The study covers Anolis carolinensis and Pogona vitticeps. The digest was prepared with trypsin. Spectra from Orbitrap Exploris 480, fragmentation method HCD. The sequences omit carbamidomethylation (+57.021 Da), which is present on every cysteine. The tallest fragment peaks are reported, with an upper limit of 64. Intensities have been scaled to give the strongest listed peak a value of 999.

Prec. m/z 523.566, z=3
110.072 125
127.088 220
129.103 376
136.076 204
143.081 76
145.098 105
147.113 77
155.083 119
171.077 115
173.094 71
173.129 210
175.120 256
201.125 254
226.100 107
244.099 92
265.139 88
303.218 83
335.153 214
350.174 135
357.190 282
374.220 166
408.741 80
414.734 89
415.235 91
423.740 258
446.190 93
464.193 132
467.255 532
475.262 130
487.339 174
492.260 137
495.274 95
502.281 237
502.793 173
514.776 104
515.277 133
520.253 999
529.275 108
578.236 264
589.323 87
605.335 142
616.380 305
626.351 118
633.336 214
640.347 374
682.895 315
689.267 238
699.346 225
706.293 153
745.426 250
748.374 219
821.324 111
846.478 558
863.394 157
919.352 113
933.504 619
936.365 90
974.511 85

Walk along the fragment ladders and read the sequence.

The precursor sits at m/z 523.566 with charge 3+, so the neutral mass is 1567.676 Da.

Reading from the C-terminal end, the y series starts at water plus a proton (19.018):
y1 175.120: +156.102 = R
y2 335.153: +160.033 = C(+57.02)
y3 464.193: +129.040 = E
y4 578.236: +114.043 = N
y5 706.293: +128.057 = Q
y6 821.324: +115.031 = D
y7 936.365: +115.041 = D
Remainder from the last y ion to MH+: 632.32 = an unread stretch

We read the b series from the N-terminus, starting from a proton (1.007):
b(n) 357.190: +356.183 = an unread stretch
b(n) 520.253: +163.063 = Y
b(n) 633.336: +113.083 = L/I
b(n) 748.374: +115.038 = D
b(n) 863.394: +115.020 = D

These singly charged ions give only part of the sequence: <gap 356.183>YLDDQNECR. Mass does not tell L from I, so L stands for either.

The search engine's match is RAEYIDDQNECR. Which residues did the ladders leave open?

RAE accounts for the 356.183 gap (calc. 356.181).
Peptide mass: 1567.669 Da (calculated).

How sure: 0.99
Annotation:
136.076  Y immonium
175.120  y1
335.153  y2
357.190  b3
446.190  y3-H2O
464.193  y3
492.260  a4
520.253  b4
578.236  y4
633.336  b5
689.267  y5-NH3
706.293  y5
748.374  b6
821.324  y6
863.394  b7
936.365  y7